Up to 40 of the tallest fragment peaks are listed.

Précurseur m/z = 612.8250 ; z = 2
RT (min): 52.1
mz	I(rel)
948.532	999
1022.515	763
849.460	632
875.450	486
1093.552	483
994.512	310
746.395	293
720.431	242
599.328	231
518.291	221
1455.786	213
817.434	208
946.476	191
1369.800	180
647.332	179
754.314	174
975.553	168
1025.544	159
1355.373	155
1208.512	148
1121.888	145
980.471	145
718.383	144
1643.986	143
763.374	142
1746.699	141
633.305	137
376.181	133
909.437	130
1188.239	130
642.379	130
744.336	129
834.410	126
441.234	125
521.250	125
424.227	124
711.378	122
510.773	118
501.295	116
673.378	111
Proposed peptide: FEVEKELFAL
Confidence in the match: 0.99
Elemental formula: C59H89N11O17
Calculated mass: 1223.6438 Da
Bonds covered: 7 of 9
Protein: Threonine--tRNA ligase 1, cytoplasmic (TARS1, P26639)
Residues: 399-408
Taxon: Homo sapiens
Neutral mass: 1223.635 Da
Order taken from the database: F1-E2, E6-L7
What each peak is:
720.431 y6+
849.460 y7+
948.532 y8+
376.181 b3+
633.305 b5+
875.450 b7+
1022.515 b8+
1093.552 b9+
744.336 b6-H2O+
994.512 a8+
518.291 internal KELF

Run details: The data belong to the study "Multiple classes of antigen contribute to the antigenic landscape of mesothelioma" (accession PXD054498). organism=Homo sapiens. Recorded for this sample: material: pleural effusion cells; clinical group: epithelioid malignant pleural mesothelioma; extract: HLA class I peptides (W6/32 immunoprecipitation). Note that the peptides were measured with no protease digestion. The spectra were recorded on Bruker Daltonics timsTOF series.